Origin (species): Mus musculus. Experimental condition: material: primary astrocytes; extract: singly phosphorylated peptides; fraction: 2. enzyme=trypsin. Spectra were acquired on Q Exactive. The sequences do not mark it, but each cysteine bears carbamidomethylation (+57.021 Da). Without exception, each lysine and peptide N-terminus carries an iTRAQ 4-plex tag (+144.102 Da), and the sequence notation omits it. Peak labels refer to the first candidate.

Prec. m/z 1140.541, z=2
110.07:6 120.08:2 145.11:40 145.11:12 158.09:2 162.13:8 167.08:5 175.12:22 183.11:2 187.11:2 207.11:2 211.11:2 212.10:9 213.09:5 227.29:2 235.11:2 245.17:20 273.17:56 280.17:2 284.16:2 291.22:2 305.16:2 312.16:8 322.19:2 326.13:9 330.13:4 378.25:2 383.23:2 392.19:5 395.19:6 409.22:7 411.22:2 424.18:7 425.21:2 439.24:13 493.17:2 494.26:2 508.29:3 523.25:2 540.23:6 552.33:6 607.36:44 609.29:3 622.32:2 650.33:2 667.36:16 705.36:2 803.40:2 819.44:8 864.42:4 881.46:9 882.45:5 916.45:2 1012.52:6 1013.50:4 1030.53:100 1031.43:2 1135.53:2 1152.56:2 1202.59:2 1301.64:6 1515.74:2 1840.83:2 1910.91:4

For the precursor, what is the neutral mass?
Take the m/z, subtract 1.00728, multiply what remains by 2, and you get 2279.067 Da.

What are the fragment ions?
mz,ion
120.08,imm(F)
145.11,cleaved tag
158.09,y1-NH3
175.12,y1
187.11,VS internal
207.11,SF-CO internal
212.10,PN internal
213.09,DP internal
235.11,SF internal
245.17,a1
273.17,b1
305.16,y2-NH3
312.16,PDV internal
322.19,y2
330.13,DVD internal
392.19,y3-NH3
409.22,y3
411.22,PDVV internal
424.18,DPNP internal
439.24,b3-H3PO4
493.17,PS(ph)LD internal
508.29,y4
523.25,PNPDV internal
552.33,b4-H3PO4
607.36,y5
622.32,PNPDVV internal
667.36,b5-H3PO4
705.36,y6-NH3
819.44,y7
881.46,b7-H3PO4
916.45,y8-NH3
1012.52,y9-H2O
1013.50,y9-NH3
1030.53,y9
1152.56,b10-H3PO4
1202.59,y11
1301.64,y12
1515.74,y14

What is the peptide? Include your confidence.
QPS(ph)LDVDVGDPNPDVVSFR
Confidence in the match: 0.99

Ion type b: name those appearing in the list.
b1.

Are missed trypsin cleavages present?
No missed cleavages.